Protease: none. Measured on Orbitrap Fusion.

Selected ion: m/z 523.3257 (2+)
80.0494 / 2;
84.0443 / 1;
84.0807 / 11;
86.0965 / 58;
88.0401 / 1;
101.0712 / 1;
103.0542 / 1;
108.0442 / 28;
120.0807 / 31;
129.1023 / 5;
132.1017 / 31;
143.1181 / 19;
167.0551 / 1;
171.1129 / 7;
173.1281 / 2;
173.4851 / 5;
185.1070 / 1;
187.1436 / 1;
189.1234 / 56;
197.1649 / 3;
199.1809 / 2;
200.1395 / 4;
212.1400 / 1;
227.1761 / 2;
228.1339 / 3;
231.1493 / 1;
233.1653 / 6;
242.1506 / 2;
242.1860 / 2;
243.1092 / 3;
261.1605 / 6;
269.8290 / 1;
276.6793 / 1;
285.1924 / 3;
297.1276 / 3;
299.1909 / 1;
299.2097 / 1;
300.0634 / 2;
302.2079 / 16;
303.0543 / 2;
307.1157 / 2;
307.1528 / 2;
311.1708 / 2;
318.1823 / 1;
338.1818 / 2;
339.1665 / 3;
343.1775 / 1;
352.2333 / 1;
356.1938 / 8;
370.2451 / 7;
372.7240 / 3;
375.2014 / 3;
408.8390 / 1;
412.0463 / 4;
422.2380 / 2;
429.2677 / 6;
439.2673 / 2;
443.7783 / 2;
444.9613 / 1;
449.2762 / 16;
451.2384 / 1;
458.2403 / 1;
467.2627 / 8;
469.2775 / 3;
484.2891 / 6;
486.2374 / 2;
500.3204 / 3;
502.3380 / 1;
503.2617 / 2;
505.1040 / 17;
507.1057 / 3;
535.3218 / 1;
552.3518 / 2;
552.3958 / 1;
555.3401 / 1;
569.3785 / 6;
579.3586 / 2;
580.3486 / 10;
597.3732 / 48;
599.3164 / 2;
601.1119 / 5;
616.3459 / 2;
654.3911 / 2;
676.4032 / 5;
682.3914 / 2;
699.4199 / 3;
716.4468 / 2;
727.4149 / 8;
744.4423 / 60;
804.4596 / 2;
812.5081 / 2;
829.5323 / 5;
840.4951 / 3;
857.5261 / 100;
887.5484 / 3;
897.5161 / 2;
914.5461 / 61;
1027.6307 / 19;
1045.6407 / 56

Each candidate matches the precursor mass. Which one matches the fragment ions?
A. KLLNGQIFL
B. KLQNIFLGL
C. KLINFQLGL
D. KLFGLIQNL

Candidate B, KLQNIFLGL.

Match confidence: 0.99
Labelled peaks: y1 = 132.10, y2 = 189.12, y3 = 302.21, y4 = 449.28, y6 = 676.40, y7 = 804.46, b2 = 242.19, b3 = 370.25, b4 = 484.29, b5 = 597.37, b5(2+) = 299.19, b6 = 744.44, b6(2+) = 372.72, b7 = 857.53, b7(2+) = 429.27, b8 = 914.55, y2-18 = 171.11, b3-18 = 352.23, b4-17 = 467.26, b5-18 = 579.36, b5-17 = 580.35, b6-17 = 727.41, b7-17 = 840.50, b8-17 = 897.52, a5 = 569.38, a6 = 716.45, a7 = 829.53, p = 1045.64, internal-NI-28 = 200.14, internal-NI = 228.13, internal-IF-28 = 233.17, internal-LQ = 242.15, internal-QN = 243.11, internal-IF = 261.16, internal-FLG = 318.18, internal-LQN = 356.19, internal-NIF = 375.20, internal-LQNI = 469.28, internal-QNIF = 503.26, imm(Q-17) = 84.04, imm(K-17) = 84.08, imm(L/I) = 86.10, imm(Q) = 101.07, imm(F) = 120.08